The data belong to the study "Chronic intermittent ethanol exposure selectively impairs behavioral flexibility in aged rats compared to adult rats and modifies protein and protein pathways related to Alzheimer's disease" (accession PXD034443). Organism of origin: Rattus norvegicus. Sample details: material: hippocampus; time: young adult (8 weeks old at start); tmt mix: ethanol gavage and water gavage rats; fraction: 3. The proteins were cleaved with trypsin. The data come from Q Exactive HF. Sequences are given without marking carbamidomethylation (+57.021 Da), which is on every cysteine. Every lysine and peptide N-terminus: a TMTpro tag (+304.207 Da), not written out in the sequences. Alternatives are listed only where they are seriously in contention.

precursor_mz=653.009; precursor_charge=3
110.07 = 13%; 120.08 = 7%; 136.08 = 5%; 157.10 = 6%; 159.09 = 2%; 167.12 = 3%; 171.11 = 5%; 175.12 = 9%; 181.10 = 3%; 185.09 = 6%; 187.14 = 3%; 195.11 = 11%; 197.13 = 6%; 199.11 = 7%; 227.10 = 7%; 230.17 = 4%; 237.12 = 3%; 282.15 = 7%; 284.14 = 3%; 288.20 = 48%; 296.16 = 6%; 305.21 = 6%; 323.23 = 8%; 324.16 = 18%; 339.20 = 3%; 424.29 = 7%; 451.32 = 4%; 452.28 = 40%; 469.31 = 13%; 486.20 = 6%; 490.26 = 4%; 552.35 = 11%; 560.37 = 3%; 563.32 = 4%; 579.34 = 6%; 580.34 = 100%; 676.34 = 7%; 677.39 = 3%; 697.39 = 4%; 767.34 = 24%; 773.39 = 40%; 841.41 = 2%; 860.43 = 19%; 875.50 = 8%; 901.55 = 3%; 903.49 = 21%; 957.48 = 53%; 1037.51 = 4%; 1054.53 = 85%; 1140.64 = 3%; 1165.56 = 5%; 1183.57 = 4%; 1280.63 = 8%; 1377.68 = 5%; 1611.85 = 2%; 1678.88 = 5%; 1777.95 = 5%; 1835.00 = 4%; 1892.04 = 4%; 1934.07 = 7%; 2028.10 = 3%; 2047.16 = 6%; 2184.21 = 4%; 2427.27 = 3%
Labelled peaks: 120.08 -> immonium F, 157.10 -> internal-PS-CO, 159.09 -> immonium W, 167.12 -> internal-PP-CO, 175.12 -> y1, 185.09 -> internal-PS, 195.11 -> internal-PP, 199.11 -> internal-PE-CO, 227.10 -> internal-PE, 237.12 -> y4-NH3^2, 282.15 -> internal-PPS, 284.14 -> internal-PW, 288.20 -> y2, 305.21 -> whole tag, 324.16 -> internal-PPE, 424.29 -> a1, 452.28 -> b1, 486.20 -> internal-PWSD, 490.26 -> y4, 552.35 -> a2, 563.32 -> b2-NH3, 580.34 -> b2, 676.34 -> y5, 677.39 -> b3, 773.39 -> y6, 860.43 -> y7, 875.50 -> a5, 903.49 -> b5, 957.48 -> y8, 1037.51 -> y9-NH3, 1054.53 -> y9, 1165.56 -> y10-H2O, 1183.57 -> y10, 1280.63 -> y11, 1377.68 -> y12
Ranking:
* FQPPEPPSPWSDIR: very high, 99%
Modifications: only the fixed ones; Monoisotopic mass: 1956.0066 Da; Matched intensity: 78%; Bond coverage: 12 of 13; Measured neutral mass: 1956.005 Da; Order not fixed by the main ion series: S11-D12